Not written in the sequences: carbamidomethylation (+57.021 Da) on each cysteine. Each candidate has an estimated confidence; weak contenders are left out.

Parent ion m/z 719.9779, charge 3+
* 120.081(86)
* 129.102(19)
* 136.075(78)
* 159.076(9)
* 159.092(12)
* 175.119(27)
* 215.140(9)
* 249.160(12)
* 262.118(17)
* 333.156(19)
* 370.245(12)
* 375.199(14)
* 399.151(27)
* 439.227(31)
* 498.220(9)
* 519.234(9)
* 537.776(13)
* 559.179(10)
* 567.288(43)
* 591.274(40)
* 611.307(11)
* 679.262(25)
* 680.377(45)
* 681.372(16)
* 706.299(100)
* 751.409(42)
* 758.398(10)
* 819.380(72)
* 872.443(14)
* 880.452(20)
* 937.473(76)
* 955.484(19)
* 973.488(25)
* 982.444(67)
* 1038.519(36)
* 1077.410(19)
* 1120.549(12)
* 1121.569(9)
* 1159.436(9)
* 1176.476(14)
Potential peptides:
* FNAWCPADDVYLDSEAER	99%
PTMs: only the fixed ones
Monoisotopic mass: 2156.9109 Da
Precursor mass error: +0.4 ppm
Bond coverage: 11 of 17
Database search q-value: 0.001
Protein: Protein-glutamine gamma-glutamyltransferase 2 (Tgm2, Q9WVJ6)
Location: 139-156
Order taken from the database: F1-N2, P6-D9, S14-E15, A16-E17
What each peak is: y6 at 706.299; F immonium at 120.081; Y immonium at 136.075; y7 at 819.380; y8 at 982.444; y5 at 591.274; internal PADD at 399.151; y1 at 175.119; b5 at 679.262; b3 at 333.156; b9 at 1077.410; b2 at 262.118; b10 at 1176.476; y3 at 375.199; W immonium at 159.092; b4 at 519.234; b10-NH3 at 1159.436; internal PADDV at 498.220

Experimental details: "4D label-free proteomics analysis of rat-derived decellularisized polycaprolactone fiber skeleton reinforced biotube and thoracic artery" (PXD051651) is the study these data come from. Sample origin: Rattus norvegicus. Decellularized scaffolds trypsin-digested; peptides separated on EASY-nLC 1000 nano-UHPLC, NSI ionization, analysed label-free (4D) on Orbitrap Exploris 480. Conditions of this sample: material: decellularized polycaprolactone fiber reinforced biotube. Protease used: trypsin. Fragmented using HCD.